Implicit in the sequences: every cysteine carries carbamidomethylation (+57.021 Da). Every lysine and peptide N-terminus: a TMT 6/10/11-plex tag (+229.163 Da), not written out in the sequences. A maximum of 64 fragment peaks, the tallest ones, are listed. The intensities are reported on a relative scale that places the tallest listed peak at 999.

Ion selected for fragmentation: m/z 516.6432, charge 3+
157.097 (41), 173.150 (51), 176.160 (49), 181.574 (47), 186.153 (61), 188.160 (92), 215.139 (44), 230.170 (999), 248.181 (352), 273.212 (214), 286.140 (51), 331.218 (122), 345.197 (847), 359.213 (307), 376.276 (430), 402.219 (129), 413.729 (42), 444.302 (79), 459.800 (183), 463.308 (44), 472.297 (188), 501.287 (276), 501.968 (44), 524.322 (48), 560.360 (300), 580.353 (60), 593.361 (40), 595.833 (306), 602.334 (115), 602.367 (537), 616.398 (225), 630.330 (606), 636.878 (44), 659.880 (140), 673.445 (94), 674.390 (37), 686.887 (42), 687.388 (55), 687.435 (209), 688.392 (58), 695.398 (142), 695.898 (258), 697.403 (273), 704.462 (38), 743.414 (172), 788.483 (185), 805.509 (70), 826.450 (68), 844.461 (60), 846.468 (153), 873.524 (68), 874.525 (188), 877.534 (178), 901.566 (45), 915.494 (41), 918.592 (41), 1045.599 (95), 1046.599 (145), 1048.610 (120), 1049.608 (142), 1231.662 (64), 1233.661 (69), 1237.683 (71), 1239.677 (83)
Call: N(deam)GVELTATRK
Assignment confidence: secure, 99%
Not ruled out: nothing close
Molecular formula: C61[13C]8H120N16[15N]2O21
Precursor error: -0.4 ppm
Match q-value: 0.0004
From protein: Neuroplastin (Nptn, P97300)
Species: Mus musculus
Observed mass: 1546.908 Da
Residues whose order the peaks leave open: T8-R9
Identified fragments:
int(GV): 157.097
int(LT): 215.139
intact tag: 230.170
int(GVE): 286.140
b1: 345.197
y1: 376.276
b2: 402.219
y6++: 459.800
b3: 501.287
y7++: 524.322
y9-H2O++: 593.361
a4: 602.334
y9++: 602.367
y3-NH3: 616.398
b4: 630.330
y4-NH3: 687.435
y4: 704.462
b5: 743.414
y5-NH3: 788.483
y5: 805.509
b6-H2O: 826.450
b6: 844.461
y6-NH3: 901.566
b7: 915.494
y6: 918.592

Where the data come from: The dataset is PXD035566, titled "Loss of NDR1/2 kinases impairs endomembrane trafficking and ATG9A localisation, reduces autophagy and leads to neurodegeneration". The biological material was derived from Mus musculus. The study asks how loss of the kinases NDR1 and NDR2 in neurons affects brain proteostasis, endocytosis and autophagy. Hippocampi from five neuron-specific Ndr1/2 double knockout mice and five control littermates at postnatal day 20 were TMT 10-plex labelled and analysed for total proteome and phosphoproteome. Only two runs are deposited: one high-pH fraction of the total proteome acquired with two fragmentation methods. Conditions of this sample: strain: C57BL/6J background; material: hippocampus; time: postnatal day 20; extract: total proteome (phospho-enrichment flow-through), high-pH reversed-phase fraction; tmt mix: 5 control and 5 Ndr1/2 double knockout hippocampi; fraction: high-pH fraction 4. Digestion enzyme: trypsin. Measured on Orbitrap Eclipse (HCD).